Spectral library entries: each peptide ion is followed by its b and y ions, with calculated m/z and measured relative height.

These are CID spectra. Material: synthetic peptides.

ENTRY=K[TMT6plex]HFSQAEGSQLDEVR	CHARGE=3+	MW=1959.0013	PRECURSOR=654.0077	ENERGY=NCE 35
mz;Intensity;Annotation
248.166;42;b2++
274.187;17;y2
321.700;51;b3++
365.216;20;b4++
403.230;17;y3
429.245;31;b5++
452.230;3;y8++
464.764;86;b6++
495.324;52;b2
516.751;7;y9++
518.257;15;y4
529.285;100;b7++
552.270;4;y10++
557.796;35;b8++
601.312;38;b9++
616.299;18;y11++
631.341;25;y5
642.393;52;b3
665.341;11;b10++
721.883;8;b11++
729.424;8;b4
733.350;14;y13++
759.400;15;y6
779.397;27;b12++
801.879;4;y14++
843.918;34;b13++
846.432;20;y7
857.483;23;b5
893.452;20;b14++
903.453;82;y8
928.520;1;b6
1032.496;35;y9
1103.533;21;y10
1231.591;6;y11
1318.623;11;y12
1465.692;3;y13

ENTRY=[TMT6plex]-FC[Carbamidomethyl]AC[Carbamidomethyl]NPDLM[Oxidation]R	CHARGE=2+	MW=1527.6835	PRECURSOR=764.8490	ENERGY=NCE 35
mz;Intensity;Annotation
377.239;6;b1
435.238;34;y3
537.269;7;b2
608.306;8;b3
768.337;2;b4
882.380;34;b5
921.392;4;y7
979.433;2;b6
992.429;4;y8
1094.460;100;b7
1152.459;8;y9
1207.544;11;b8
1354.579;4;b9

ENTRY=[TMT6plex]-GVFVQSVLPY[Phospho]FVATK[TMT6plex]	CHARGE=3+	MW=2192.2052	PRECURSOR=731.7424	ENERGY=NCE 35
mz;Intensity;Annotation
376.276;10;y1
477.323;8;y2
533.328;2;b3
548.361;9;y3
567.794;100;y7++
624.336;25;y8++
632.397;4;b4
647.429;4;y4
673.870;3;y9++
717.386;30;y10++
760.456;3;b5
794.497;1;y5
847.488;2;b6
946.556;17;b7
1059.640;43;b8
1134.580;19;y7
1247.664;2;y8

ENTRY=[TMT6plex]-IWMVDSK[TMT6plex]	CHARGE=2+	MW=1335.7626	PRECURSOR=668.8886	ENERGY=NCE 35
mz;Intensity;Annotation
343.254;31;b1
376.276;8;y1
463.308;100;y2
529.334;24;b2
578.335;22;y3
677.403;14;y4
759.443;14;b4
808.444;26;y5
874.469;80;b5
961.501;4;b6
994.523;63;y6

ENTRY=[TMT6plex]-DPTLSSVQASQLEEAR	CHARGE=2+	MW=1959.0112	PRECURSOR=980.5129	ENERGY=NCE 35
mz;Intensity;Annotation
345.197;50;b1
375.199;5;y3
442.250;2;b2
504.241;3;y4
543.298;9;b3
617.325;5;y5
656.382;16;b4
743.414;14;b5
745.384;4;y6
808.418;3;y15++
830.446;13;b6
832.416;17;y7
903.453;21;y8
929.514;16;b7
1031.512;25;y9
1057.573;19;b8
1128.610;14;b9
1130.580;16;y10
1215.642;6;b10
1217.612;25;y11
1304.644;46;y12
1343.700;6;b11
1417.728;11;y13
1456.785;4;b12
1518.776;4;y14
1585.827;8;b13
1615.829;100;y15
1714.870;9;b14
1785.907;5;b15

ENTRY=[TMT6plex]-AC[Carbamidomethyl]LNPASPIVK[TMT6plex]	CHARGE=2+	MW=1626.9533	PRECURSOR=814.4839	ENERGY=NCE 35
mz;Intensity;Annotation
301.207;7;b1
376.276;35;y1
461.238;21;b2
475.344;20;y2
574.322;24;b3
588.428;2;y3
664.384;2;y10++
685.481;67;y4
688.365;100;b4
772.513;26;y5
785.418;5;b5
843.550;6;y6
856.455;20;b6
940.603;87;y7
943.487;44;b7
1054.646;22;y8
1153.624;12;b9
1167.730;8;y9
1252.692;21;b10
1327.760;8;y10

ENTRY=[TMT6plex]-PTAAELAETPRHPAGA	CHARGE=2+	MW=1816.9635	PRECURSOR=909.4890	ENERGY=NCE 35
mz;Intensity;Annotation
315.166;2;y4
403.717;2;y8++
428.271;14;b2
452.225;6;y5
499.308;26;b3
560.299;1;y11++
570.345;26;b4
608.326;8;y6
624.820;4;y12++
660.339;5;y13++
683.880;35;b11++
695.857;8;y14++
699.387;83;b5
705.379;67;y7
746.381;5;y15++
752.409;44;b12++
800.936;30;b13++
806.427;98;y8
812.472;66;b6
836.454;35;b14++
864.965;100;b15++
883.509;60;b7
935.469;32;y9
1006.506;45;y10
1012.551;83;b8
1113.599;43;b9
1119.591;50;y11
1248.633;26;y12
1319.670;36;y13
1366.753;15;b11
1390.707;16;y14
1491.755;9;y15
1503.812;10;b12
1600.865;2;b13

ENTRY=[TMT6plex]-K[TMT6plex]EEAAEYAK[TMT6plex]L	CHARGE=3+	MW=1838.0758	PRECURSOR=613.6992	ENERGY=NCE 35
mz;Intensity;Annotation
280.702;5;y3++
294.218;5;b1++
358.739;25;b2++
423.260;77;b3++
458.779;53;b4++
489.360;38;y2
494.297;68;b5++
558.819;100;b6++
560.397;67;y3
562.313;8;y8++
587.428;3;b1
626.835;10;y9++
640.350;73;b7++
675.869;48;b8++
723.460;57;y4
845.513;7;b3
852.503;25;y5
854.498;3;b9++
916.550;3;b4
923.540;20;y6
987.588;5;b5
994.577;20;y7
1116.630;7;b6
1123.620;8;y8
1252.662;3;y9
1279.693;3;b7
1350.731;3;b8

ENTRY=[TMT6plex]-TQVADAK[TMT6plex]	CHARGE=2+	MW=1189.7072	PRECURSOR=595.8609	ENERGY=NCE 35
mz;Intensity;Annotation
331.218;7;b1
376.276;7;y1
447.313;100;y2
459.276;13;b2
558.345;14;b3
562.340;9;y3
629.382;9;b4
633.377;17;y4
732.445;10;y5
744.409;91;b5
815.446;5;b6
860.504;7;y6

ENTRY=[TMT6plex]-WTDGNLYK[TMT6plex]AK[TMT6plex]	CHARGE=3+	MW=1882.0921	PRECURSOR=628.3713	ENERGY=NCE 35
mz;Intensity;Annotation
376.276;33;y1
402.789;26;y3++
416.250;32;b1
447.313;54;y2
484.321;38;y4++
517.297;20;b2
597.884;9;y6++
632.324;43;b3
683.908;36;y8++
689.346;5;b4
718.901;65;b8++
734.432;100;y9++
754.419;32;b9++
803.389;23;b5
804.571;37;y3
916.473;18;b6
967.634;14;y4
1079.536;9;b7
1080.718;13;y5
1251.782;1;y7

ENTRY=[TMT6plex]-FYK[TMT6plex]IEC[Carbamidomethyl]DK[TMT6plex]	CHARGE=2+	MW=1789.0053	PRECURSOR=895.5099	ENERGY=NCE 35
mz;Intensity;Annotation
376.276;57;y1
377.239;10;b1
491.303;3;y2
540.302;4;b2
570.347;3;b5++
625.863;4;y6++
650.362;2;b6++
651.333;21;y3
707.394;10;y7++
707.876;48;b7++
780.376;16;y4
897.560;6;b3
1010.644;12;b4
1139.687;20;b5
1250.718;8;y6
1299.717;2;b6
1413.781;20;y7
1414.744;100;b7

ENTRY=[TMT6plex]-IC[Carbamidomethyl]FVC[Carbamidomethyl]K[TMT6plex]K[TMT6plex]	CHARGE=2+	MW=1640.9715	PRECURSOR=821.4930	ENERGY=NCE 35
mz;Intensity;Annotation
343.254;28;b1
376.276;22;y1
496.820;2;y4++
503.285;31;b2
570.354;8;y5++
633.859;13;b6++
650.353;95;b3
733.534;29;y2
749.422;40;b4
893.564;59;y3
909.452;8;b5
992.633;41;y4
1139.701;47;y5
1266.710;19;b6
1299.732;100;y6

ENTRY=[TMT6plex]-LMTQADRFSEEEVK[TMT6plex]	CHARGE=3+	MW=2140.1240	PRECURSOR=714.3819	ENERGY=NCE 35
mz;Intensity;Annotation
343.254;17;b1
376.276;38;y1
474.295;20;b2
475.344;42;y2
523.287;27;b7++
548.790;1;y7++
575.342;12;b3
596.821;6;b8++
604.387;37;y3
626.840;100;y8++
640.337;8;b9++
684.354;6;y9++
703.401;19;b4
704.858;33;b10++
719.872;2;y10++
733.429;34;y4
769.380;25;b11++
774.438;12;b5
783.902;11;y11++
833.901;85;b12++
862.472;10;y5
883.435;25;b13++
889.465;61;b6
899.946;39;y13++
949.504;15;y6
1096.572;16;y7
1192.635;1;b8
1252.673;4;y8
1408.709;2;b10
1537.752;1;b11
1666.794;2;b12
1667.844;2;y12
1765.863;2;b13

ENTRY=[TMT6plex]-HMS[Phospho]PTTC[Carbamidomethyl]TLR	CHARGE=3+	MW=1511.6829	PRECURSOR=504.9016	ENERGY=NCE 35
mz;Intensity;Annotation
175.119;19;y1
184.118;1;b1++
195.129;7;y3++
249.638;7;b2++
275.144;3;y4++
288.203;11;y2
325.668;8;y5++
333.138;26;b3++
367.229;25;b1
376.192;61;y6++
381.664;6;b4++
389.251;16;y3
424.718;100;y7++
432.188;9;b5++
482.712;28;b6++
498.270;20;b2
508.218;2;y8++
549.281;36;y4
562.727;3;b7++
573.738;9;y9++
613.251;10;b8++
650.329;48;y5
665.268;4;b3
669.793;19;b9++
751.377;11;y6
762.321;5;b4
848.429;20;y7